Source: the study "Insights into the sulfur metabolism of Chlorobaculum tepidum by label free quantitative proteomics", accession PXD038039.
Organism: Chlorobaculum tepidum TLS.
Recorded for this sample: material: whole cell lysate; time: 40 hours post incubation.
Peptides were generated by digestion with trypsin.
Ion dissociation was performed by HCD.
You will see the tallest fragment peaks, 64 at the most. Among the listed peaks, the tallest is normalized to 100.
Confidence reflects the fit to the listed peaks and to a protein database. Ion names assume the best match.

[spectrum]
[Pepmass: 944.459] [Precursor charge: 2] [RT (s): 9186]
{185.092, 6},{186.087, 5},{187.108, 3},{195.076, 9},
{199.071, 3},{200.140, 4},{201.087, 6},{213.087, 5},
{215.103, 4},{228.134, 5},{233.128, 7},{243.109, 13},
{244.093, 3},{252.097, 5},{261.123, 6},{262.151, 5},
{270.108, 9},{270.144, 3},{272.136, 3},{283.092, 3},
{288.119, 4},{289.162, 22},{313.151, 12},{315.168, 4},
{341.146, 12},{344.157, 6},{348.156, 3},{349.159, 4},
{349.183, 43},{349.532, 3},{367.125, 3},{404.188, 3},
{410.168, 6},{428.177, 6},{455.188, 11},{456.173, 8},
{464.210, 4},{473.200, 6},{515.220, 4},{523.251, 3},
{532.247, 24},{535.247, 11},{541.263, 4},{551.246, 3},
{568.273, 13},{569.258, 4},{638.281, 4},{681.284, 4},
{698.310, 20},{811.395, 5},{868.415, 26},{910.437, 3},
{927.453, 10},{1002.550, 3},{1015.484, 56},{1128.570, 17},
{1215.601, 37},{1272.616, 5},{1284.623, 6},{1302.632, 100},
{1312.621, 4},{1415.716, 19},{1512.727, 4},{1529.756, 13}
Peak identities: 262.15 -> y2 | 349.18 -> y3 | 464.21 -> y4 | 535.25 -> y5 | 698.31 -> y6 | 811.40 -> y7 | 868.42 -> y8 | 1015.48 -> y9 | 1128.57 -> y10 | 1215.60 -> y11 | 1302.63 -> y12 | 1415.72 -> y13 | 1529.76 -> y14 | 288.12 -> b3 | 473.20 -> b5 | 681.28 -> y6-NH3 | 1284.62 -> y12-H2O | 1512.73 -> y14-NH3 | 213.09 -> b2-H2O | 270.11 -> b3-H2O | 341.15 -> b4-H2O | 455.19 -> b5-H2O | 456.17 -> b5-NH3 | 568.27 -> b6-H2O | 569.26 -> b6-NH3 | 186.09 -> int(AN) | 200.14 -> int(NI-CO) | 228.13 -> int(NI) | 243.11 -> int(GAN) | 315.17 -> int(NIS) | 344.16 -> int(TGAN)
Suggested sequence: ETGANISSIFGLYADSSR (confidence 99%)
Modified residues: none
Formula: C81H126N22O30
Bond coverage: 14 of 17
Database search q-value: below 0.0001
Source protein: DUF1015 domain-containing protein (CT0137, Q8KG31)
Location: 137-154
Protein's organism: Chlorobaculum tepidum